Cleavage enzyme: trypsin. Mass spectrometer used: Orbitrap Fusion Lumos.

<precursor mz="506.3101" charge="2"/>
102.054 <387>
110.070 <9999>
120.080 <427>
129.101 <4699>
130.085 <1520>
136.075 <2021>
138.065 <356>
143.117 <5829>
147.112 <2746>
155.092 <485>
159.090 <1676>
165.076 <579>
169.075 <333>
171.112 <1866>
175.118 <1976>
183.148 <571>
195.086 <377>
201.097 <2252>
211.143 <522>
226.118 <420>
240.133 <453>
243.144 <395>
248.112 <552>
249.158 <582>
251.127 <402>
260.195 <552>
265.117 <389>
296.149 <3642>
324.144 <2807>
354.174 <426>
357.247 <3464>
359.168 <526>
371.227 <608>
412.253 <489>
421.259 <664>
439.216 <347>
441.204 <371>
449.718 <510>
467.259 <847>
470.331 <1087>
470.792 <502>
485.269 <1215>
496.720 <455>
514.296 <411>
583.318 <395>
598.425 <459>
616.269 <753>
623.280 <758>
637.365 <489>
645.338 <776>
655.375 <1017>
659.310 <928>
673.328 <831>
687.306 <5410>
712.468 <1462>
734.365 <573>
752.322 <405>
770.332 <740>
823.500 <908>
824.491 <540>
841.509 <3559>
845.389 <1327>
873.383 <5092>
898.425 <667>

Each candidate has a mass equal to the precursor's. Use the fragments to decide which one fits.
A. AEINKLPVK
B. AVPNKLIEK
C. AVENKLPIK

Result: C, AVENKLPIK. b and y ion matches: 2 for A, 5 for B and 11 for C.

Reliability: secure
Peak assignments: 143.117 a2; 129.101 y1-H2O; 841.509 y7; 357.247 y3; 147.112 y1; 171.112 b2; 130.085 y1-NH3; 712.468 y6; 485.269 internal ENKL; 470.331 y4; 655.375 b6; 823.500 y7-H2O; 421.259 y7++; 260.195 y2; 824.491 y7-NH3; 470.792 y8++; 412.253 y7-H2O++; 637.365 b6-H2O; 598.425 y5; 102.054 imm. E